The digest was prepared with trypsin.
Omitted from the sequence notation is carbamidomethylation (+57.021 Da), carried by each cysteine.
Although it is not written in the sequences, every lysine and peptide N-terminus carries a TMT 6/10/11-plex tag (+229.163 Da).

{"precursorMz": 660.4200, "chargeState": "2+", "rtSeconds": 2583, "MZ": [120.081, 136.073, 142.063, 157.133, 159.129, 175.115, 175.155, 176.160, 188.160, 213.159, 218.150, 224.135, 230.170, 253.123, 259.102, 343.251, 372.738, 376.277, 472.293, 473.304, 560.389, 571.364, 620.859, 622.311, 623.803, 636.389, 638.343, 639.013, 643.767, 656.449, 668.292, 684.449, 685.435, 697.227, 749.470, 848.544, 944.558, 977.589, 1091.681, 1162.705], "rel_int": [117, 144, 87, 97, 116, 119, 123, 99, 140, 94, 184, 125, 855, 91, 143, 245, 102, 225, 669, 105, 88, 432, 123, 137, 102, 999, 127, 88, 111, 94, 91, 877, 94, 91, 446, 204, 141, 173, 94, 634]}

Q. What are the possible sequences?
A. LEVLPYK (almost certain, 98%)

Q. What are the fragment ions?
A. [(376.277, "y1"), (636.389, "y3"), (749.470, "y4"), (848.544, "y5"), (977.589, "y6"), (343.251, "b1"), (472.293, "b2"), (571.364, "b3"), (684.449, "b4"), (944.558, "b6"), (656.449, "a4"), (213.159, "internal VL"), (136.073, "imm. Y"), (230.170, "intact tag")]

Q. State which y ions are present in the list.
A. y1, y3, y4, y5 and y6.